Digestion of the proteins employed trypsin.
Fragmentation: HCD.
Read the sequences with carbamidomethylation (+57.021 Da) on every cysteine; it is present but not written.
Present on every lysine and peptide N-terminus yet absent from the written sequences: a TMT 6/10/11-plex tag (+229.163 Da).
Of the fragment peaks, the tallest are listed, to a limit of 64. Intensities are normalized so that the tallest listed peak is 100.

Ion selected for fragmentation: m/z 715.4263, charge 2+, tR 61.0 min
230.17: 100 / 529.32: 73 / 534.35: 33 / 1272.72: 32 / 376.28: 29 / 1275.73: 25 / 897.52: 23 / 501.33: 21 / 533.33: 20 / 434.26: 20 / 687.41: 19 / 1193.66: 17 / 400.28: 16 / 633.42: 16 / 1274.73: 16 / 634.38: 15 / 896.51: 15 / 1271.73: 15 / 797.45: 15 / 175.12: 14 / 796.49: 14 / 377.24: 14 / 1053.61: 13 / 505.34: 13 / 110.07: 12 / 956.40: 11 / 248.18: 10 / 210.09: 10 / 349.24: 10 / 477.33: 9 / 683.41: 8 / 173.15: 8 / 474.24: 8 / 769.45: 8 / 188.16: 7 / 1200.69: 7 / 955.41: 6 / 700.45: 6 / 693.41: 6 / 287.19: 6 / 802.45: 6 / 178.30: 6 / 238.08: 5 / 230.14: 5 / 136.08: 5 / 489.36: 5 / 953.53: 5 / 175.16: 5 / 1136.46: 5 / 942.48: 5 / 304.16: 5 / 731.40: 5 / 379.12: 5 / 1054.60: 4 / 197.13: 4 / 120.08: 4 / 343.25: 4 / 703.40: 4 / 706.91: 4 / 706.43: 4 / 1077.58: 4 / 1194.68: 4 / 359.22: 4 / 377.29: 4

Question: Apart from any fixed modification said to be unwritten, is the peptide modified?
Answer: No reportable modification.

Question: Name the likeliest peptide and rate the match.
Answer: FGVTYVGTK, probability 0.99

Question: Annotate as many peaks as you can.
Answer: 376.28 is y1, 477.33 is y2, 534.35 is y3, 633.42 is y4, 796.49 is y5, 897.52 is y6, 1053.61 is y8, 377.24 is b1, 434.26 is b2, 533.33 is b3, 634.38 is b4, 797.45 is b5, 896.51 is b6, 953.53 is b7, 349.24 is a1, 505.34 is a3, 769.45 is a5, 706.43 is precursor-H2O^2, 706.91 is precursor-NH3^2, 120.08 is imm F, 136.08 is imm Y, 230.17 is whole tag

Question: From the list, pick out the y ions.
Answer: y1, y2, y3, y4, y5, y6 and y8.

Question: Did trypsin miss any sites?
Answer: It has none.